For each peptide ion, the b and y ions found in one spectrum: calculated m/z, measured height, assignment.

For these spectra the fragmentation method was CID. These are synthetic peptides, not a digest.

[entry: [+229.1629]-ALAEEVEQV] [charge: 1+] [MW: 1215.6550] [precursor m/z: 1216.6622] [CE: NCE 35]
- 414.291 : 10 = b2
- 485.328 : 13 = b3
- 614.371 : 28 = b4
- 743.414 : 81 = b5
- 842.482 : 73 = b6
- 916.462 : 1 = y8
- 971.525 : 95 = b7
- 1099.583 : 100 = b8

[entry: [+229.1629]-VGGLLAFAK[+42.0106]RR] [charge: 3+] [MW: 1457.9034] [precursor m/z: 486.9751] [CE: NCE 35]
- 175.119 : 16 = y1
- 251.166 : 1 = y3(2+)
- 286.685 : 5 = y4(2+)
- 329.239 : 7 = b1
- 331.220 : 2 = y2
- 360.219 : 10 = y5(2+)
- 386.260 : 2 = b2
- 395.738 : 8 = y6(2+)
- 443.282 : 20 = b3
- 452.280 : 4 = y7(2+)
- 501.326 : 3 = y3
- 508.822 : 1 = y8(2+)
- 537.333 : 3 = y9(2+)
- 556.366 : 100 = b4
- 565.843 : 46 = y10(2+)
- 572.363 : 5 = y4
- 642.903 : 84 = b10(2+)
- 669.450 : 50 = b5
- 719.431 : 4 = y5
- 740.487 : 45 = b6
- 790.468 : 2 = y6
- 887.555 : 6 = b7
- 958.592 : 3 = b8
- 1128.698 : 2 = b9
- 1130.679 : 1 = y10

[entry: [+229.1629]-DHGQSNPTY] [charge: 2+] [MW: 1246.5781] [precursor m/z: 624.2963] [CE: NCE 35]
- 283.129 : 7 = y2
- 334.172 : 2 = b4(2+)
- 345.197 : 4 = b1
- 377.688 : 4 = b5(2+)
- 380.182 : 44 = y3
- 434.709 : 37 = b6(2+)
- 452.201 : 4 = y8(2+)
- 482.256 : 16 = b2
- 483.236 : 35 = b7(2+)
- 494.225 : 11 = y4
- 533.759 : 75 = b8(2+)
- 539.278 : 9 = b3
- 581.257 : 9 = y5
- 667.336 : 12 = b4
- 754.368 : 7 = b5
- 766.337 : 4 = y7
- 868.411 : 100 = b6
- 903.396 : 2 = y8

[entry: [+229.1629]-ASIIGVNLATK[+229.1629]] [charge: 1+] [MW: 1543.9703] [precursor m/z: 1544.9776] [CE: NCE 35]
- 477.323 : 16 = y2
- 501.323 : 22 = b3
- 548.361 : 26 = y3
- 614.407 : 38 = b4
- 661.445 : 20 = y4
- 671.429 : 53 = b5
- 770.497 : 61 = b6
- 775.488 : 57 = y5
- 874.556 : 13 = y6
- 884.540 : 83 = b7
- 931.577 : 80 = y7
- 997.624 : 100 = b8
- 1044.661 : 55 = y8
- 1068.661 : 99 = b9
- 1157.745 : 18 = y9
- 1169.709 : 59 = b10
- 1244.778 : 64 = y10

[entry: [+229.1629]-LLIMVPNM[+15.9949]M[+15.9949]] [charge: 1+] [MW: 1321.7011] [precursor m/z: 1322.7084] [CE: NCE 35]
- 456.338 : 12 = b2
- 524.184 : 11 = y4
- 569.422 : 26 = b3
- 623.253 : 2 = y5
- 700.463 : 54 = b4
- 754.293 : 1 = y6
- 799.531 : 100 = b5
- 980.461 : 1 = y8
- 1010.627 : 4 = b7
- 1157.662 : 8 = b8

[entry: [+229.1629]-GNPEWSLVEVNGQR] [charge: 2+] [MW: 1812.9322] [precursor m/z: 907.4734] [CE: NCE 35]
- 287.192 : 12 = b1
- 303.178 : 1 = y2
- 360.199 : 6 = y3
- 401.235 : 60 = b2
- 457.756 : 2 = y8(2+)
- 474.242 : 13 = y4
- 498.287 : 12 = b3
- 573.310 : 56 = y5
- 627.330 : 80 = b4
- 702.353 : 40 = y6
- 801.421 : 34 = y7
- 813.409 : 48 = b5
- 900.441 : 5 = b6
- 914.505 : 15 = y8
- 1001.537 : 68 = y9
- 1013.525 : 36 = b7
- 1112.594 : 56 = b8
- 1187.617 : 82 = y10
- 1241.636 : 59 = b9
- 1316.659 : 7 = y11
- 1340.705 : 21 = b10
- 1413.712 : 100 = y12
- 1454.748 : 14 = b11
- 1511.769 : 5 = b12
- 1527.755 : 10 = y13
- 1639.828 : 17 = b13

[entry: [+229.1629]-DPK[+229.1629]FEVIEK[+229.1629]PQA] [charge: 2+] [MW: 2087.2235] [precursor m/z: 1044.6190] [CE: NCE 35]
- 345.197 : 2 = b1
- 672.424 : 4 = y4
- 801.467 : 2 = y5
- 872.524 : 100 = y11(2+)
- 887.540 : 15 = b9(2+)
- 914.551 : 2 = y6
- 1000.095 : 3 = b11(2+)
- 1013.619 : 2 = y7
- 1075.619 : 2 = b5
- 1142.662 : 1 = y8
- 1174.687 : 2 = b6
- 1287.771 : 2 = b7
- 1289.730 : 2 = y9
- 1416.814 : 3 = b8
- 1744.041 : 3 = y11

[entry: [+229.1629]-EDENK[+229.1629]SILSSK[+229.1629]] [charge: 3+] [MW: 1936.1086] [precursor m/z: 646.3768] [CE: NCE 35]
- 188.642 : 1 = y1(2+)
- 359.213 : 12 = b1
- 376.276 : 16 = y1
- 463.308 : 20 = y2
- 474.240 : 61 = b2
- 537.795 : 30 = b5(2+)
- 550.340 : 52 = y3
- 581.311 : 72 = b6(2+)
- 603.282 : 23 = b3
- 610.903 : 18 = y7(2+)
- 637.853 : 39 = b7(2+)
- 663.424 : 63 = y4
- 667.924 : 43 = y8(2+)
- 694.395 : 62 = b8(2+)
- 717.325 : 7 = b4
- 732.445 : 100 = y9(2+)
- 737.911 : 21 = b9(2+)
- 776.508 : 18 = y5
- 781.427 : 12 = b10(2+)
- 789.959 : 46 = y10(2+)
- 863.540 : 19 = y6
- 1074.583 : 1 = b5
- 1161.615 : 1 = b6
- 1274.699 : 2 = b7
- 1387.783 : 3 = b8